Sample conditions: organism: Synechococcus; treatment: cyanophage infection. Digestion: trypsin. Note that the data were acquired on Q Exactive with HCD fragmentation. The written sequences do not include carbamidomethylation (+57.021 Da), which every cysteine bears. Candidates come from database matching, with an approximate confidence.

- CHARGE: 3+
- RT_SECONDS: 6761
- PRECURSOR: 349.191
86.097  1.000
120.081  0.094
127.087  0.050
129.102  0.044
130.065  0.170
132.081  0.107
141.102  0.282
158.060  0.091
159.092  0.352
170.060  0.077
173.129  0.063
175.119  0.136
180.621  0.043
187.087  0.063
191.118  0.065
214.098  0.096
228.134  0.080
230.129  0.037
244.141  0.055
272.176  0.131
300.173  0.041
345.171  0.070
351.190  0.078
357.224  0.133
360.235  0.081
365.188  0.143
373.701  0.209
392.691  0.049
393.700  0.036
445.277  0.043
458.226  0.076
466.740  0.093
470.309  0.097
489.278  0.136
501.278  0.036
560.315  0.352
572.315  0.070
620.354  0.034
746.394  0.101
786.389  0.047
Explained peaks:
175.119 y1 +R
360.235 y3 +GK
180.621 y3++
489.278 y4 +E
560.315 y5 +A
746.394 y6 +W
373.701 y6++
466.740 y7++ +W
300.173 b2 +LW
365.188 y6-NH3++
458.226 y7-NH3++
272.176 a2
86.097 imm. L/I
159.092 imm. W
Top hit: LWWAEGKR - 99%
Theoretical neutral mass: 1044.5505 Da
Explained intensity: 58%
Bonds covered: 6 of 7
Measured neutral mass: 1044.551 Da